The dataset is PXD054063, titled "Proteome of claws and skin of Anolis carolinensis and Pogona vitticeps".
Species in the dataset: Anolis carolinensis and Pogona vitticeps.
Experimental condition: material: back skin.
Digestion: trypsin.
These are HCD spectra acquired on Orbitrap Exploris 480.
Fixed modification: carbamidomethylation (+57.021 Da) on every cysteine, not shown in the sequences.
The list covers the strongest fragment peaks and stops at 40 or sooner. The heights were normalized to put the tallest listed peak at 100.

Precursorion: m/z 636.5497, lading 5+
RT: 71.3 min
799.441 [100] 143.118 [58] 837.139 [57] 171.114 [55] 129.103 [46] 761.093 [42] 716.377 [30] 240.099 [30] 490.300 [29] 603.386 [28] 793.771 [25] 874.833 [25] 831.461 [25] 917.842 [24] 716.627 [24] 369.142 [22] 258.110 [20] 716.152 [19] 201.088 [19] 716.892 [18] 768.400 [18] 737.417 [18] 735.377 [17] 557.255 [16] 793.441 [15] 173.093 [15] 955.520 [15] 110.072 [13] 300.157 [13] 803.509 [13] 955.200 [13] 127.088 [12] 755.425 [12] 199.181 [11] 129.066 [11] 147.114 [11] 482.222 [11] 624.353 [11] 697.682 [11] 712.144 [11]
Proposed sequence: VAEQELLDASERVQLLHTQNTSLINTKK (90%)
Chemical formula: C136H232N40O47
Calculated mass: 3177.6994 Da
Intensity explained: 67%
Cleavages seen: 13 of 27
Neutral mass: 3177.712 Da
Annotation:
799.441: y21+++
143.118: a2
837.139: y22+++
171.114: b2
129.103: y1-H2O
761.093: y20+++
240.099: int EQ-H2O
490.300: y4
603.386: y5
874.833: y23+++
917.842: y24+++
258.110: int EQ
201.088: int AE
737.417: y19+++
557.255: b5
173.093: int AE-CO
110.072: immonium H
300.157: b3
803.509: y7
147.114: y1
624.353: y11++